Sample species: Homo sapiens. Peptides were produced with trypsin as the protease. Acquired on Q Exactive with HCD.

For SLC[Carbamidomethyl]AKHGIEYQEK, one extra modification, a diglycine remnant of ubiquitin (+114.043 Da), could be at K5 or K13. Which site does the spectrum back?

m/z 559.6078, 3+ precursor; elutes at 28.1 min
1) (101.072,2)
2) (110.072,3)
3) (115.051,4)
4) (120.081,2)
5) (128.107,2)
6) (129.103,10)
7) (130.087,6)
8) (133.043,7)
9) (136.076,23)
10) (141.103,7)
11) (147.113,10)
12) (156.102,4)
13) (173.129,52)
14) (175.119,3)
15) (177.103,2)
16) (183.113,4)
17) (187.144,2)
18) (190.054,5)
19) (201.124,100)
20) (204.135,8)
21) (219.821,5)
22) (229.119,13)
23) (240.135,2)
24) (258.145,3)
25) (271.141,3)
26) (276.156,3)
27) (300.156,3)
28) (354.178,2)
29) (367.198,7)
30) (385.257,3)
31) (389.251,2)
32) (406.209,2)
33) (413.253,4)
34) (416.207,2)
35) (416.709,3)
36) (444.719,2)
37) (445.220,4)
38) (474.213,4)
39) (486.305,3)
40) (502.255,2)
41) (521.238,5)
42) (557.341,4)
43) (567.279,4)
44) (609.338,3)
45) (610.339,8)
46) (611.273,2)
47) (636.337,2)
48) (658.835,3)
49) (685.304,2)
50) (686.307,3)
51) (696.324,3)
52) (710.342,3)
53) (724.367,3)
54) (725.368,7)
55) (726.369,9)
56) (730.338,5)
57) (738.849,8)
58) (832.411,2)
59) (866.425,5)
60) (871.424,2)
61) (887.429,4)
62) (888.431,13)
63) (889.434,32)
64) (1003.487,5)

So it is K5: SLC[Carbamidomethyl]AK[GG]HGIEYQEK. The evidence from y1 at 147.113, y7 at 866.425 and y8 at 1003.487 fits K5 and not K13.

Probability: 0.99
Explained peaks:
147.113,y1 +K
276.156,y2 +E
567.279,y4 +YQ
696.324,y5 +E
866.425,y7 +GI
1003.487,y8 +H
658.835,y10++ +AK[GG]
738.849,y11++ +C[Carbamidomethyl]
201.124,b2 +SL
129.103,y1-H2O
130.087,y1-NH3
258.145,y2-H2O
730.338,y11-NH3++
183.113,b2-H2O
173.129,a2
300.156,int. GIE
474.213,int. C[Carbamidomethyl]AK[GG]
611.273,int. C[Carbamidomethyl]AK[GG]H
101.072,imm Q
110.072,imm H
133.043,imm C(cam)
136.076,imm Y